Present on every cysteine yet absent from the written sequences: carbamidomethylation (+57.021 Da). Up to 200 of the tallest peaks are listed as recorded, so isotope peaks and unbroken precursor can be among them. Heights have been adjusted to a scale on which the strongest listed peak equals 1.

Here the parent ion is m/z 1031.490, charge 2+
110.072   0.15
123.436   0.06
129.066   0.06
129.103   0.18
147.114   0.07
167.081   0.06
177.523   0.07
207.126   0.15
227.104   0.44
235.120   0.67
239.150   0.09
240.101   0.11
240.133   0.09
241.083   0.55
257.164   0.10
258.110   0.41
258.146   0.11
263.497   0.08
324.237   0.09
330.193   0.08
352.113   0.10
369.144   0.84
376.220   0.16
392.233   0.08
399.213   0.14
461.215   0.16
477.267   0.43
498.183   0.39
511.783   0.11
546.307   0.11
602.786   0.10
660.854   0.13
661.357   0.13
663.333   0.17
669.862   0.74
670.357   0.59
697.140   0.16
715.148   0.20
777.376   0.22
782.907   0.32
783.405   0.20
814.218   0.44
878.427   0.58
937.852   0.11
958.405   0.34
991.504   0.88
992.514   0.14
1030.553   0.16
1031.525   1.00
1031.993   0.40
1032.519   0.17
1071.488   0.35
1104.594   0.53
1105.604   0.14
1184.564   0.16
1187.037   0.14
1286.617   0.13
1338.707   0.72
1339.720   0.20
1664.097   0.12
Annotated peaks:
991.504  y(9)+
369.144  b(3)+
669.862  y(12)++
1338.707  y(12)+
235.120  internal-PH
878.427  y(8)+
241.083  b(2)+
1104.594  y(10)+
227.104  internal-EP
477.267  y(4)+
258.110  internal-EQ
498.183  b(4)+
1071.488  b(9)+
958.405  b(8)+
782.907  y(14)++
777.376  y(7)+
1339.720  y(12)+ isotope
783.405  y(14)++ isotope
129.103  y(1)-H2O+
663.333  y(6)+
461.215  internal-PEPH
1184.564  b(10)+
376.220  y(3)+
207.126  internal-PH-CO
110.072  immonium H
992.514  y(9)+ isotope
1105.604  y(10)+ isotope
660.854  y(12)-H2O++
661.357  y(12)-H2O++ isotope
258.146  y(2)-NH3+
240.101  internal-EQ-H2O
352.113  b(3)-NH3+
257.164  y(2)-H2O+
147.114  y(1)+
Interpretation: [-17.0265]-QEQEPEPHLLTNGETTQK (99%)
Modified residues: cyclisation to pyroglutamate on the N-terminus | Chemical formula: C87H136N24O34 | Bond coverage: 12 of 17 | Source protein: Drebrin (DBN1, Q16643) | Protein positions: 571-588 | Residues the ladder does not order: Q1-E2, P5-E6, P7-H8, G13-E14, T16-Q17

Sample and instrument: The origin of the sample is Homo sapiens. Peptide fragmentation: HCD.